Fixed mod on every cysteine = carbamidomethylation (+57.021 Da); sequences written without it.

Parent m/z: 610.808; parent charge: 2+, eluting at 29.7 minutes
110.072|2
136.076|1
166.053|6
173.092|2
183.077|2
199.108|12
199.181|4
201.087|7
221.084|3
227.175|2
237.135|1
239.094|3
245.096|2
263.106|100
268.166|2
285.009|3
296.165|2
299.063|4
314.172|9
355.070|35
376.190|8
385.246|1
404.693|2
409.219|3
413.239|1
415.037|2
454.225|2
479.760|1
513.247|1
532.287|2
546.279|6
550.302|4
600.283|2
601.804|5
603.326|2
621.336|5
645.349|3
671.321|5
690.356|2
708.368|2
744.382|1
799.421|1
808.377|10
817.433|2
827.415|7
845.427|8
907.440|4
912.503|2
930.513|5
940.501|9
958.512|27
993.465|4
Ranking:
1) EAIVHASHLPM[Oxidation] (0.99)
Mods: oxidation on M11
Formula: C53H85N15O16S
Monoisotopic mass: 1219.6019 Da
Backbone bonds with an ion: 9 of 10
Protein's organism: Homo sapiens
Observed mass: 1219.601 Da
Peak labels: immonium H at 110.072; y1+ at 166.053; a2+ at 173.092; b2-H2O+ at 183.077; y2-CH4SO+ at 199.108; b2+ at 201.087; int(VH) at 237.135; y2-H2O+ at 245.096; y2+ at 263.106; b3-H2O+ at 296.165; b3+ at 314.172; y3+ at 376.190; a4+ at 385.246; y7++ at 404.693; int(ASHL) at 409.219; b4+ at 413.239; y8++ at 454.225; b9++ at 479.760; y4+ at 513.247; b5-H2O+ at 532.287; b5+ at 550.302; y5+ at 600.283; precursor-H2O++ at 601.804; b6-H2O+ at 603.326; b6+ at 621.336; y6+ at 671.321; b7-H2O+ at 690.356; b7+ at 708.368; y7-CH4SO+ at 744.382; y7+ at 808.377; a8+ at 817.433; b8-H2O+ at 827.415; b8+ at 845.427; y8+ at 907.440; a9+ at 930.513; b9-H2O+ at 940.501; b9+ at 958.512

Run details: Sample origin: Homo sapiens. The experiment used HCD for fragmentation.